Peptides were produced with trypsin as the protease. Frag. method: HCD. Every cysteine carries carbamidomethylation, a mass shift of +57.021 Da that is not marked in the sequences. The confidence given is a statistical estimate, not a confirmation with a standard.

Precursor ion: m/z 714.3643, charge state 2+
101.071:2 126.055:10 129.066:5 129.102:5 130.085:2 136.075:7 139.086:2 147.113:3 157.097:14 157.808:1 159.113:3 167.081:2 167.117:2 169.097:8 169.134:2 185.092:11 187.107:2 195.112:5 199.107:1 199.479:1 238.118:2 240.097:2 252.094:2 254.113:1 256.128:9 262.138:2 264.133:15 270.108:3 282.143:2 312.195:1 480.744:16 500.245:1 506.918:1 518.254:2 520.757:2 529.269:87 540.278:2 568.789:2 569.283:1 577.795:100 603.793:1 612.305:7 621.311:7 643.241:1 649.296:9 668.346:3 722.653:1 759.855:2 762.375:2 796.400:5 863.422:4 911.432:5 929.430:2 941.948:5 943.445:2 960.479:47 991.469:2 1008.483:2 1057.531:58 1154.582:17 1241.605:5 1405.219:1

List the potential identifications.
VSSPPPTIMQQN[+0.9840]K
Reliability: 0.90

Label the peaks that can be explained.
y10²⁺ 577.795
y9²⁺ 529.269
y9 1057.531
y8 960.479
y10 1154.582
y8²⁺ 480.744
SPP-H2O internal 264.133
SP-CO internal 157.097
SP internal 185.092
y5 649.296
b3-H2O 256.128
b2-H2O 169.097
y11-H2O²⁺ 612.305
y11²⁺ 621.311
PP internal 195.112
y11 1241.605
y1-H2O 129.102
y7 863.422
a2 159.113
y1 147.113
SPP internal 282.143
SP-H2O internal 167.081
y6 762.375
y4 518.254
y1-NH3 130.085
y2 262.138
b2 187.107
y8-NH3 943.445
Q immonium 101.071
PP-CO internal 167.117
y9-NH3²⁺ 520.757
y10-H2O²⁺ 568.789
y4-H2O 500.245
PT internal 199.107
y10-NH3²⁺ 569.283

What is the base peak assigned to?
m/z 577.795 is labelled y10²⁺, which refers to the last 10 residues (PPPTIMQQNK), charge 2+.

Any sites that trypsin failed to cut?
None were missed.

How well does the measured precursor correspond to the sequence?
Taking 714.3636 as the calculated m/z, the error equals +1.0 ppm.

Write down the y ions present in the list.
y1, y2, y4, y5, y6, y7, y8, y9, y10 and y11.